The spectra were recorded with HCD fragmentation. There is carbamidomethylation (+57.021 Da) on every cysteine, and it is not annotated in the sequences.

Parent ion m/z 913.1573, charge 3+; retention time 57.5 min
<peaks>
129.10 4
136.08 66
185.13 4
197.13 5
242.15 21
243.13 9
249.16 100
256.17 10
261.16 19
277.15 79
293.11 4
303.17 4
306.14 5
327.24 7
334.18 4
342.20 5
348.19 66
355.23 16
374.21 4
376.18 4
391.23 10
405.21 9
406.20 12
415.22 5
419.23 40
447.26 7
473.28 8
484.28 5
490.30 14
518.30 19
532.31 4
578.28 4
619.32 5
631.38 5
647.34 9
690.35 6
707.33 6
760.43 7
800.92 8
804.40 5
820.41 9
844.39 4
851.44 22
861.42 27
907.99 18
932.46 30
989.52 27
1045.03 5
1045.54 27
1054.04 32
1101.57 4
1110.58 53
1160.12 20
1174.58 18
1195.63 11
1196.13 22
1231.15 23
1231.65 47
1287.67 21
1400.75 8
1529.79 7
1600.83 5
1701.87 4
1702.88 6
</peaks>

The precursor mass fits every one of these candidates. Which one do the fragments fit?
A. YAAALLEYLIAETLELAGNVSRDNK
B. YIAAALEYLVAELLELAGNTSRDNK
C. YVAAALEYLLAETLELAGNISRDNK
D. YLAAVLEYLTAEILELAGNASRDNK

Candidate D.

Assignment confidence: 0.99
Interpreted peaks:
* 261.16 = y2
* 376.18 = y3
* 619.32 = y5
* 690.35 = y6
* 804.40 = y7
* 861.42 = y8
* 932.46 = y9
* 1045.54 = y10
* 1174.58 = y11
* 1287.67 = y12
* 1400.75 = y13
* 1529.79 = y14
* 1600.83 = y15
* 800.92 = y15^2+
* 1701.87 = y16
* 851.44 = y16^2+
* 907.99 = y17^2+
* 989.52 = y18^2+
* 1054.04 = y19^2+
* 1110.58 = y20^2+
* 1160.12 = y21^2+
* 1195.63 = y22^2+
* 1231.15 = y23^2+
* 277.15 = b2
* 348.19 = b3
* 419.23 = b4
* 518.30 = b5
* 631.38 = b6
* 760.43 = b7
* 129.10 = y1-H2O
* 844.39 = y8-NH3
* 1045.03 = y19-H2O^2+
* 1101.57 = y20-H2O^2+
* 249.16 = a2
* 391.23 = a4
* 490.30 = a5
* 185.13 = int LA
* 242.15 = int AAV
* 243.13 = int LE
* 256.17 = int LAA
* 293.11 = int EY
* 342.20 = int VLE
* 355.23 = int LAAV
* 406.20 = int LEY
* 415.22 = int LTAE
* 136.08 = imm(Y)
* 1196.13 = y22^2+ iso1
* 1231.65 = y23^2+ iso1
* 1702.88 = y16 iso1